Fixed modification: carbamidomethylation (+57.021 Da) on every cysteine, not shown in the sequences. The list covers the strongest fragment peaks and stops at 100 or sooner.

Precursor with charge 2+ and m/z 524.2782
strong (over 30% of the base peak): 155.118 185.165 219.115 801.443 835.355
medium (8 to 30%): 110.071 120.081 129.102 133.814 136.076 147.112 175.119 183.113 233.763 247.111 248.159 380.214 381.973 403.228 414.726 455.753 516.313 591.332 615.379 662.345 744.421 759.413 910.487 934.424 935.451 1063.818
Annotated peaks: 175.12 -> y(1); 403.23 -> y(3); 516.31 -> y(4); 615.38 -> y(5); 801.44 -> y(7); 247.11 -> b(2); 183.11 -> b(2)-CH4SO; 219.12 -> a(2)
Leading candidate: M[Oxidation]VGEVLVER (99%)
Theoretical neutral mass: 1046.5430 Da; Precursor error: -1.1 ppm; Matched intensity: 40%; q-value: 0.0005; Precursor neutral mass: 1046.542 Da; Order taken from the database: M1-V2, G3-E4, V7-E8

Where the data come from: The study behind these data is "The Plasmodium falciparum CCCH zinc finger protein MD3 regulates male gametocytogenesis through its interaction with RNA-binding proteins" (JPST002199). Sample conditions: organism: Plasmodium falciparum. Protease: trypsin. Precursors were fragmented using HCD.